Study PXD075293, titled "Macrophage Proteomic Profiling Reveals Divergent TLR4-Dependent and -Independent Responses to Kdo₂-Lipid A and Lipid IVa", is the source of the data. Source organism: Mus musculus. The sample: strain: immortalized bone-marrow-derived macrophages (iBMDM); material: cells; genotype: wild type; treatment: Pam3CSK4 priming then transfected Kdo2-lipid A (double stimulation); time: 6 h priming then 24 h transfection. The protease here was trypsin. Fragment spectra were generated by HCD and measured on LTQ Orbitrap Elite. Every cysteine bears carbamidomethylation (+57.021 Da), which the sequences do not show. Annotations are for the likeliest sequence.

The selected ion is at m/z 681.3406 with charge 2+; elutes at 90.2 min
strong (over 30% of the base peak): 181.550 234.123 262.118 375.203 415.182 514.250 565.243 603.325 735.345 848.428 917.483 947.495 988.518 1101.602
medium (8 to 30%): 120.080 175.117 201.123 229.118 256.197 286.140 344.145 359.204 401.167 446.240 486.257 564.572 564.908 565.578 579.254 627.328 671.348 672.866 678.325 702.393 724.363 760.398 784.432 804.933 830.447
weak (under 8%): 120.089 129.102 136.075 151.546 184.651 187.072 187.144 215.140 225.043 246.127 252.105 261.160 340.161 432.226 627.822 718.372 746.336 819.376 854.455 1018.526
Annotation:
  175.117 y1
  201.123 a2
  229.118 b2
  286.140 internal-DAV
  344.145 b3
  415.182 b4
  486.257 a5
  514.250 b5
  579.254 y5
  627.328 b6
  671.348 y7-CH4SO
  678.325 y6
  735.345 y7
  784.432 y8-CH4SO
  848.428 y8
  947.495 y9
  1018.526 y10
Candidate peptides:
1. DLDAVLGVM(ox)EGAR - very high
Modified residues: oxidation on M9 | Elemental formula: C56H96N16O21S | Theoretical neutral mass: 1360.6657 Da | Precursor error: +0.7 ppm | Matched intensity: 40% | Cleavages seen: 8 of 12 | Source protein: 5'-3' exonuclease PLD4 (Pld4, Q8BG07) | Order taken from the database: D1-L2, M9-A12
Apparently also in the isolation window: NFLASQVPFPSR, 2+, precursor 681.86. Ions: b2 262.118, y3 359.204, b3 375.203, b4 446.240, y5 603.325, y6 702.393, b7 760.398, y7 830.447, y8 917.483, y9 988.518, y10 1101.602